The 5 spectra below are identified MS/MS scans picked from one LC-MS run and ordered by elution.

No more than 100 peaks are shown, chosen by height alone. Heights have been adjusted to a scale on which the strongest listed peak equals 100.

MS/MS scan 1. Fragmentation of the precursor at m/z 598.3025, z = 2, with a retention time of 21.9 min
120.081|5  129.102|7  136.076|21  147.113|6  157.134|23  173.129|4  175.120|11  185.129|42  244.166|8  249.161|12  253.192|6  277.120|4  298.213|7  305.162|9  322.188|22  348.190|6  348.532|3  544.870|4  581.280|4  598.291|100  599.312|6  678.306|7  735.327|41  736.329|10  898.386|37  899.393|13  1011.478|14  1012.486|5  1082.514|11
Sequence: IALYGSNENSK
How sure: 99%
Theoretical neutral mass: 1194.5881 Da
From protein: Pancreatic lipase-related protein 2 (PNLIPRP2, P54317)
Organism: Homo sapiens
Residues whose order the peaks leave open: S6-E8, N9-S10
Fragment ions:
y1-18 129.102
imm. Y 136.076
y1 147.113
a2 157.134
b2 185.129
b3 298.213
y3 348.190
y6 678.306
y7 735.327
y7 M+1 736.329
y8 898.386
y8 M+1 899.393
y9 1011.478
y9 M+1 1012.486
y10 1082.514

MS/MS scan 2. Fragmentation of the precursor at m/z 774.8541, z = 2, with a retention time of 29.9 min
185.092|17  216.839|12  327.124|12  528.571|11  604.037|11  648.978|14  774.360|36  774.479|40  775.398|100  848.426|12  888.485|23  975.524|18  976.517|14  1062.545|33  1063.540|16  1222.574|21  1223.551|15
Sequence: DPNC[+57.0215]SSILQTEER
How sure: 90%
Theoretical neutral mass: 1547.6886 Da
From protein: Pancreatic secretory granule membrane major glycoprotein GP2 (GP2, P55259)
Organism: Homo sapiens
Residues whose order the peaks leave open: D1-N3, I7-R13
Fragment ions:
a2 185.092
b3 327.124
y7 888.485
y8 975.524
y9 1062.545
y9 M+1 1063.540
y10 1222.574

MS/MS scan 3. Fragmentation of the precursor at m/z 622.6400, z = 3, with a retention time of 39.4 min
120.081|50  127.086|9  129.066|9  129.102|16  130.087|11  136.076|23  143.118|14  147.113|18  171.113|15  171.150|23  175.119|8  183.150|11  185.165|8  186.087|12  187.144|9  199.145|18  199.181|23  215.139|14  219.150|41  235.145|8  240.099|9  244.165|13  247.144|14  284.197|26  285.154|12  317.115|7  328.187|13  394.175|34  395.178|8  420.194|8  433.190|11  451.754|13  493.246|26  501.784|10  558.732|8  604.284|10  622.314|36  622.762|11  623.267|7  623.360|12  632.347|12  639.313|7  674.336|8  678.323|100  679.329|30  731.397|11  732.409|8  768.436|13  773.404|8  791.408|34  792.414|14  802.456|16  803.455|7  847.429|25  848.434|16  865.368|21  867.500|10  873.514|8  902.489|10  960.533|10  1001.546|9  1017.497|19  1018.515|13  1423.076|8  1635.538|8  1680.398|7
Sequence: VFDGTSSNGPLLGQVC[+57.0215]SK
How sure: 90%
Theoretical neutral mass: 1864.8989 Da
From protein: CUB and zona pellucida-like domain-containing protein 1 (CUZD1, Q86UP6)
Organism: Homo sapiens
Residues whose order the peaks leave open: V1-F2, D3-G9, P10-L11, G13-Q14, C16-S17
Fragment ions:
imm. F 120.081
y1-18 129.102
y1-17 130.087
internal LG-28 143.118
y1 147.113
internal LG 171.113
internal GQ 186.087
a2 219.150
b2 247.144
internal LLG 284.197
internal GQV 285.154
y3 394.175
y3 M+1 395.178
y4 493.246
y6 678.323
y6 M+1 679.329
y7-18 773.404
y7 791.408
y7 M+1 792.414
b9 865.368
y9 1001.546

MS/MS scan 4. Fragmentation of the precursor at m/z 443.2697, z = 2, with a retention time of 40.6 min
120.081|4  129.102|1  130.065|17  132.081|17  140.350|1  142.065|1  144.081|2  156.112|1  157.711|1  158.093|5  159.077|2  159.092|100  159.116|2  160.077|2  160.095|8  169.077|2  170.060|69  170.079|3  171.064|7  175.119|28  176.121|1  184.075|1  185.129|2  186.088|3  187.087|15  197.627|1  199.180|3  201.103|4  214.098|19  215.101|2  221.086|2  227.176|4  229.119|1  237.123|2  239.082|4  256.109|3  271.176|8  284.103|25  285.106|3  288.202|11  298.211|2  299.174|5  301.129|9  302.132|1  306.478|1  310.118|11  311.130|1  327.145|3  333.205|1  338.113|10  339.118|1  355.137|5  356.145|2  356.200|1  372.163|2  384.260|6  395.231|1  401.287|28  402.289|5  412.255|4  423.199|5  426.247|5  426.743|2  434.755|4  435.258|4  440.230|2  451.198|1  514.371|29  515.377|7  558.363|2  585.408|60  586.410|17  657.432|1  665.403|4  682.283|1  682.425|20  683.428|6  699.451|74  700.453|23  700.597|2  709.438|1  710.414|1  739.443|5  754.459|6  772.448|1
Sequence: WNALLLR
How sure: 98%
Theoretical neutral mass: 884.5232 Da
From protein: Chymotrypsin-C (CTRC, Q99895)
Organism: Homo sapiens
Residues whose order the peaks leave open: none
Fragment ions:
y1-17 158.093
imm. W 159.092
imm. W M+1 160.095
y1 175.119
y1 M+1 176.121
internal AL 185.129
internal NA 186.088
internal LL-28 199.180
internal LL 227.176
y2-17 271.176
b2-17 284.103
b2-17 M+1 285.106
y2 288.202
internal ALL 298.211
b2 301.129
b2 M+1 302.132
b3-17 355.137
b3 372.163
y3-17 384.260
y3 401.287
y3 M+1 402.289
internal NALL 412.255
p-17(2+) 434.755
p-17(2+) M+1 435.258
y4 514.371
y4 M+1 515.377
y5 585.408
y5 M+1 586.410
y6-17 682.425
y6-17 M+1 683.428
y6 699.451
y6 M+1 700.453

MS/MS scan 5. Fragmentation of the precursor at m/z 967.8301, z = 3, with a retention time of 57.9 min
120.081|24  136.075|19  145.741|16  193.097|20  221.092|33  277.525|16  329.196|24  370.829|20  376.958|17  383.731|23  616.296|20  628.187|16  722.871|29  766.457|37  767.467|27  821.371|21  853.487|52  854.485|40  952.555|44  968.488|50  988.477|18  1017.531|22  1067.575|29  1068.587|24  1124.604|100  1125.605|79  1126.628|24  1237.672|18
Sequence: GYLPGQGPFVAAFASSNLGDVSPNILGPR
How sure: 90%
Theoretical neutral mass: 2900.4821 Da
From protein: Neutral ceramidase (ASAH2, Q9NR71)
Organism: Homo sapiens
Residues whose order the peaks leave open: G1-Y2, L3-L18, P23-L26, G27-R29
Fragment ions:
imm. F 120.081
imm. Y 136.075
a2 193.097
b2 221.092
y3 329.196
y7(2+) 383.731
y7 766.457
y7 M+1 767.467
y8 853.487
y8 M+1 854.485
y9 952.555
y10 1067.575
y10 M+1 1068.587
y11 1124.604
y11 M+1 1125.605

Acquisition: The sample under study is from Homo sapiens. Proteolytic enzyme: trypsin. Fragmentation by HCD; spectra measured on Orbitrap Exploris 480.